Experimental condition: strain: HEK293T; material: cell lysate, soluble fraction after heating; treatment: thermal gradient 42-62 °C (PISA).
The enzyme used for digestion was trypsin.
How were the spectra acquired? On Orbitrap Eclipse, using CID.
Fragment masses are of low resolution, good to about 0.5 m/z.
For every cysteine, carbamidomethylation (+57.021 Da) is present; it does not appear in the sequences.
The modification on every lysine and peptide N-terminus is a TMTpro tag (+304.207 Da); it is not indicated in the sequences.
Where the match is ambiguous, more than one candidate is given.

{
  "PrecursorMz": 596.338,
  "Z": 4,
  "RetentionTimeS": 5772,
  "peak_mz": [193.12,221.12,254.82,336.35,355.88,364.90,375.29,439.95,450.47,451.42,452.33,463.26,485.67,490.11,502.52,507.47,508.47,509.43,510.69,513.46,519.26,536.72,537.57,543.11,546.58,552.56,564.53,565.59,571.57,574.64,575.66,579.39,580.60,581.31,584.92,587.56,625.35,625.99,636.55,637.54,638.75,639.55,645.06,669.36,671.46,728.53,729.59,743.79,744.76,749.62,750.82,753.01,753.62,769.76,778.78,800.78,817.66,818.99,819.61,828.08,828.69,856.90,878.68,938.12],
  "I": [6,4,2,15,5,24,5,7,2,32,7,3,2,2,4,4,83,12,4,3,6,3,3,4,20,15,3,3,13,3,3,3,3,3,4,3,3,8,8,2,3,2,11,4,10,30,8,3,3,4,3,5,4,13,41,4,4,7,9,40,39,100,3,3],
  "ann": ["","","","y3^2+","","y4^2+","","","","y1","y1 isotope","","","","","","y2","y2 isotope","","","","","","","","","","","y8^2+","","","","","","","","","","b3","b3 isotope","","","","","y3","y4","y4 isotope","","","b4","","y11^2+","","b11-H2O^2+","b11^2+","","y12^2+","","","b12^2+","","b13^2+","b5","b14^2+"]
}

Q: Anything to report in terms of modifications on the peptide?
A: Nope.

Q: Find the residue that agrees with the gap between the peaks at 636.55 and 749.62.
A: The peaks are 113.07 apart, matching leucine or isoleucine (L/I) with residue mass 113.08.

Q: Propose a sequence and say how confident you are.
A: AFLIEPEHVNTVGYGK
Probability: 99%
Next best: none close

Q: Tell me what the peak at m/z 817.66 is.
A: m/z 817.66 is labelled y12^2+, which refers to the last 12 residues (EPEHVNTVGYGK), charge 2+.

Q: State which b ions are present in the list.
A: b3, b4, b5, b11, b12, b13 and b14.

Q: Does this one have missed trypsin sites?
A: None.